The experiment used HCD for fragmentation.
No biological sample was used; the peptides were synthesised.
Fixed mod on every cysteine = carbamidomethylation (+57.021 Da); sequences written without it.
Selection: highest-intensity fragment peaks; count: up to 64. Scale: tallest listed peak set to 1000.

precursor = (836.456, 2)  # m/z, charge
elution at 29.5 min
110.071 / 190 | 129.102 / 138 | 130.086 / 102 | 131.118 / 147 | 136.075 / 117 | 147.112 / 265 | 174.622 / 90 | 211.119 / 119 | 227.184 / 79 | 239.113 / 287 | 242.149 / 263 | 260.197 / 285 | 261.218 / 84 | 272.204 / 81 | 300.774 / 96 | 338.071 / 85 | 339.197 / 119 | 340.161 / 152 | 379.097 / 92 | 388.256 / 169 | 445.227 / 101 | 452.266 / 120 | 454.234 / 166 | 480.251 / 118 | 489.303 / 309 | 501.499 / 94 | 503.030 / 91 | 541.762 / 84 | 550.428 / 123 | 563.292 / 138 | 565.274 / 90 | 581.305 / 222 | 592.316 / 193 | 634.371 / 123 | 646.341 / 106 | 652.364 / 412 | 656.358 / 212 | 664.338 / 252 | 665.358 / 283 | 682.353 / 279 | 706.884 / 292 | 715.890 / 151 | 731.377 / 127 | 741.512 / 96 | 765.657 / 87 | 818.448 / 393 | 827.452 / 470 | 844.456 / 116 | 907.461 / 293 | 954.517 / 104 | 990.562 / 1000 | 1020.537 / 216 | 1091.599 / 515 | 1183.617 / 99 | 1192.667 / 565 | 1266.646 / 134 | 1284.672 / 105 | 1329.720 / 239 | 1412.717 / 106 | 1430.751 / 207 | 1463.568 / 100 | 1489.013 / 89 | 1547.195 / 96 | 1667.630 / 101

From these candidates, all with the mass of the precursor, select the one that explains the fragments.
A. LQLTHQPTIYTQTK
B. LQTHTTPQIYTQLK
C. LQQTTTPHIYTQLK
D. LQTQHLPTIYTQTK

B
b and y ions matched: 5 for A, 23 for B, 15 for C and 7 for D.

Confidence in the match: very strong, 99%
Matched peaks:
110.071: imm H
129.102: y_1-H2O
130.086: y_1-NH3
136.075: imm Y
147.112: y_1
211.119: internal TH-CO
239.113: internal TH
242.149: b_2
260.197: y_2
340.161: internal THT
388.256: y_3
445.227: b_8-H2O++
454.234: b_8++
480.251: b_4
489.303: y_4
563.292: b_5-H2O
581.305: b_5
592.316: b_10++
652.364: y_5
656.358: y_11-H2O++
664.338: b_6-H2O
665.358: y_11++
682.353: b_6
706.884: y_12-H2O++
715.890: y_12++
731.377: internal PQIYTQ
827.452: precursor-H2O++
907.461: b_8
990.562: y_8
1020.537: b_9
1091.599: y_9
1183.617: b_10
1192.667: y_10
1266.646: b_11-H2O
1284.672: b_11
1329.720: y_11
1412.717: b_12
1430.751: y_12